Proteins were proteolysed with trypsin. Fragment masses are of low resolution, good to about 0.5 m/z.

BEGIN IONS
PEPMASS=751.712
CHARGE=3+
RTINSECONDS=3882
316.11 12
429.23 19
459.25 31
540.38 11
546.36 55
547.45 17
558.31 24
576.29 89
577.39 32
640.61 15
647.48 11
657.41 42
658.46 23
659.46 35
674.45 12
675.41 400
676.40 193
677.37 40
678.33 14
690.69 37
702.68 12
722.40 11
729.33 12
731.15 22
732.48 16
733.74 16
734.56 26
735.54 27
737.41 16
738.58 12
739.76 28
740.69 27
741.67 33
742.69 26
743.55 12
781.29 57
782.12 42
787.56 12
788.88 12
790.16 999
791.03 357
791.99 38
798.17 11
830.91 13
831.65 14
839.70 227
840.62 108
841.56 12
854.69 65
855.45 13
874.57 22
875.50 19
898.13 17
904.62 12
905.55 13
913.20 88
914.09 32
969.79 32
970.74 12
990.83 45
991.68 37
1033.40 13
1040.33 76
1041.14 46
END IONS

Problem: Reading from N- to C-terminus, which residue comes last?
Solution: Residue: arginine (R).

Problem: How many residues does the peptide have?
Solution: It contains 20 residues.

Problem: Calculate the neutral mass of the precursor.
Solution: Neutral mass: 2252.114 Da; formula: (m/z − 1.00728) × 3.

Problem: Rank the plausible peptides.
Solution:
  TDVLFVPTDNNYSQLSNAVR (secure, 99%)

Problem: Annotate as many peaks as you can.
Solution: 790.16 is y14^2+, 675.41 is b6, 839.70 is y15^2+, 676.40 is b6 isotope, 576.29 is b5 or y10^2+, 913.20 is y16^2+, 854.69 is b15^2+, 546.36 is y5, 657.41 is b6-H2O, 659.46 is y6, 741.67 is y13^2+, 969.79 is y17^2+, 459.25 is y4, 558.31 is b5-H2O, 658.46 is b6-H2O isotope, 874.57 is y8, 547.45 is y5 isotope

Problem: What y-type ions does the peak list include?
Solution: y4, y5, y6, y8, y13, y14, y15, y16 and y17.